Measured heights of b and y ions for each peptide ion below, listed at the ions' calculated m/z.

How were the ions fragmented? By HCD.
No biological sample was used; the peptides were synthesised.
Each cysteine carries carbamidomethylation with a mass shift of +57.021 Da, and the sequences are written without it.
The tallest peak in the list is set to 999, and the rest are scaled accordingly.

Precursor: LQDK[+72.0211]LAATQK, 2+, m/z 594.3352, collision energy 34
147.113 202 y1
242.150 335 b2
275.171 124 y2
357.177 116 b3
376.219 315 y3
416.250 12 y7(2+)
447.256 287 y4
473.764 13 y8(2+)
518.293 552 y5
537.793 42 y9(2+)
557.293 72 b4
631.377 421 y6
670.377 17 b5
741.414 23 b6
812.451 12 b7
831.493 216 y7
946.520 999 y8
1074.579 91 y9

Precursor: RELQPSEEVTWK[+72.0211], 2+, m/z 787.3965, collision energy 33
219.134 999 y1
286.151 21 b2
399.235 59 b3
405.213 845 y2
420.714 29 b7(2+)
485.235 67 b8(2+)
506.261 167 y3
527.294 726 b4
585.293 54 b10(2+)
711.378 68 b6
840.421 258 b7
969.464 807 b8
1047.499 39 y8
1068.532 473 b9
1169.580 734 b10
1355.659 206 b11

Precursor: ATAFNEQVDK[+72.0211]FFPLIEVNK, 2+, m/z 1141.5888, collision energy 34
147.113 110 y1
173.092 81 b2
244.129 180 b3
261.156 491 y2
360.224 276 y3
391.198 53 b4
489.267 569 y4
505.241 61 b5
602.351 259 y5
634.283 104 b6
715.435 52 y6
762.342 52 b7
812.488 999 y7
861.410 47 b8
959.556 380 y8
976.437 35 b9
1106.625 225 y9
1176.553 28 b10
1306.741 119 y10
1323.622 16 b11
1421.767 257 y11
1470.690 10 b12
1520.836 134 y12
1648.895 45 y13
1777.937 24 y14
1891.980 11 y15

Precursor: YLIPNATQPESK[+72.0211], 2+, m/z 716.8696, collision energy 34
219.134 41 y1
277.155 467 b2
522.254 50 y9(2+)
532.261 289 y4
672.372 38 b6
761.368 48 y6
773.419 999 b7
832.405 43 y7
946.448 45 y8
1043.500 245 y9
1156.584 93 y10

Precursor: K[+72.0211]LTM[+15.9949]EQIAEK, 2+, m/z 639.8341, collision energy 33
147.113 630 y1
276.155 157 y2
314.207 353 b2
347.193 399 y3
415.255 259 b3
460.277 196 y4
483.234 127 y8(2+)
588.335 114 y5
717.378 372 y6
819.392 96 b6
864.413 177 y7
932.476 41 b7
965.461 999 y8
1078.545 228 y9

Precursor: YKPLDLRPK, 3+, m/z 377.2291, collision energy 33
147.113 136 y1
195.113 7 b3(2+)
244.166 183 y2
257.179 274 y4(2+)
292.166 65 b2
314.692 16 y5(2+)
371.235 31 y6(2+)
400.267 187 y3
419.761 247 y7(2+)
483.808 20 y8(2+)
513.351 999 y4
617.329 6 b5
628.378 956 y5
741.462 729 y6
838.515 138 y7